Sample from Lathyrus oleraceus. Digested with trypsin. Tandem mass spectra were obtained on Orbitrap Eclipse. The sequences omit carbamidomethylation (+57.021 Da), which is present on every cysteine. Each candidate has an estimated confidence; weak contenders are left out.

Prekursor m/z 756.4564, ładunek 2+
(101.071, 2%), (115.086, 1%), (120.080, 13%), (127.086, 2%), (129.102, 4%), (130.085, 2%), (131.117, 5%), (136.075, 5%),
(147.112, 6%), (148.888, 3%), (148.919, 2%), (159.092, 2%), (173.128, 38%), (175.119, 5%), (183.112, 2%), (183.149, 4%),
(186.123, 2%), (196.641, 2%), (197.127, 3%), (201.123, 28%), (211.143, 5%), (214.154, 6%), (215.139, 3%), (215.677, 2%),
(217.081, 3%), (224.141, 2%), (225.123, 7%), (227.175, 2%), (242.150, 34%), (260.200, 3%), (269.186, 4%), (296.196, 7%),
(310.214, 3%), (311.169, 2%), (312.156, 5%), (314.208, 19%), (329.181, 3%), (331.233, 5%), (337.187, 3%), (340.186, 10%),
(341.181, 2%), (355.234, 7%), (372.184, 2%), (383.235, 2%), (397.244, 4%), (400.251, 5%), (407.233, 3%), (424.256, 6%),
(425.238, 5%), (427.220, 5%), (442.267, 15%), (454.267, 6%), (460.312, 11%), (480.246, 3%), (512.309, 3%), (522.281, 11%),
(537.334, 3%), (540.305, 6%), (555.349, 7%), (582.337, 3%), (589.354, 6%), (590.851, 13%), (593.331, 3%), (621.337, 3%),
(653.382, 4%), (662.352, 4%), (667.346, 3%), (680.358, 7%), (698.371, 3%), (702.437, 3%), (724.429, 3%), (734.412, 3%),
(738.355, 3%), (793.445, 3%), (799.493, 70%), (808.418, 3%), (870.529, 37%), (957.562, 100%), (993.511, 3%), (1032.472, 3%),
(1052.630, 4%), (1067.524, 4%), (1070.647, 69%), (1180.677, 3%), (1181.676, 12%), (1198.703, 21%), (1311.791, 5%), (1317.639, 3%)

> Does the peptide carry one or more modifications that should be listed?
None to report.

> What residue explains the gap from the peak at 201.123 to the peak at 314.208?
Subtraction gives 113.085, which matches the residue mass of leucine or isoleucine (L/I) (113.084).

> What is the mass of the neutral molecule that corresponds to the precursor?
That works out to 1510.898 Da: (m/z − 1.00728) × 2.

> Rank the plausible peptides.
SLLQLSAPLESLIK
How sure: 99%

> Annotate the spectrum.
101.071 imm Q | 129.102 y(1)-H2O | 130.085 y(1)-NH3 | 147.112 y(1) | 173.128 a(2) | 183.112 b(2)-H2O | 183.149 internal PL-CO | 201.123 b(2) | 211.143 internal PL | 214.154 internal LQ-CO | 217.081 internal ES | 227.175 internal LL | 242.150 internal LQ | 260.200 y(2) | 296.196 b(3)-H2O | 311.169 internal QLS-H2O | 314.208 b(3) | 329.181 internal QLS | 340.186 internal PLE | 355.234 internal LLQ | 400.251 y(7) 2+ | 424.256 b(4)-H2O | 425.238 b(4)-NH3 | 427.220 internal PLES | 442.267 b(4) | 460.312 y(4) | 537.334 b(5)-H2O | 540.305 internal PLESL | 555.349 b(5) | 589.354 y(5) | 590.851 y(11)-H2O 2+ | 702.437 y(6) | 793.445 b(8)-NH3 | 799.493 y(7) | 870.529 y(8) | 957.562 y(9) | 1052.630 y(10)-H2O | 1070.647 y(10) | 1181.676 y(11)-NH3 | 1198.703 y(11) | 1311.791 y(12)

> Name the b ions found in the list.
b2, b3, b4 and b5.

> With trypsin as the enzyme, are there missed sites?
The peptide contains none.

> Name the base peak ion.
m/z 957.562 is labelled y(9), which refers to the last 9 residues (SAPLESLIK), charge 1+.